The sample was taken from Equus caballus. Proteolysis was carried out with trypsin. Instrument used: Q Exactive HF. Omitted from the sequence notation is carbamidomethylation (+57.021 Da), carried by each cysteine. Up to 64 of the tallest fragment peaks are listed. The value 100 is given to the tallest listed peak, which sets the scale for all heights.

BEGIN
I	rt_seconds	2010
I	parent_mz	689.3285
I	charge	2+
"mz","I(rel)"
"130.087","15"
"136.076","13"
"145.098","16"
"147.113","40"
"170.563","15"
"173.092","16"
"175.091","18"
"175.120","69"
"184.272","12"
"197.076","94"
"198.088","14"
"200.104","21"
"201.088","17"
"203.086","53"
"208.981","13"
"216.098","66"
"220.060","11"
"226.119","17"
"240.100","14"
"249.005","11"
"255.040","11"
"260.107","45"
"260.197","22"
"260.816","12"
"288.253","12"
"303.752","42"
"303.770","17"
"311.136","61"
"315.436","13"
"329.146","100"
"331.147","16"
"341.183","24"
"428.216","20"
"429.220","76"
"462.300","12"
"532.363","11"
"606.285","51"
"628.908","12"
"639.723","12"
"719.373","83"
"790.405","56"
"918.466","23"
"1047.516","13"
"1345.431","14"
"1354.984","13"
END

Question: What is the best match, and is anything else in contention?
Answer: MAGAEQALSSAGER (99%)

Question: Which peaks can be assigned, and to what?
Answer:
175.12	y1
606.29	y6
719.37	y7
790.41	y8
918.47	y9
1047.52	y10
203.09	b2
260.11	b3
331.15	b4
175.09	a2
198.09	internal SAG-H2O
200.10	internal AGA
216.10	internal SAG
311.14	internal AEQ-H2O
329.15	internal AEQ

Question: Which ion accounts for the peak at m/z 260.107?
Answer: For m/z 260.107, the assignment is b3: the first 3 residues (MAG), charge 1+.

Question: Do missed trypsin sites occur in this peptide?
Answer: No.

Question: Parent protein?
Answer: Laminin subunit beta 2 (LAMB2, F7BK38), residues 1684 to 1697.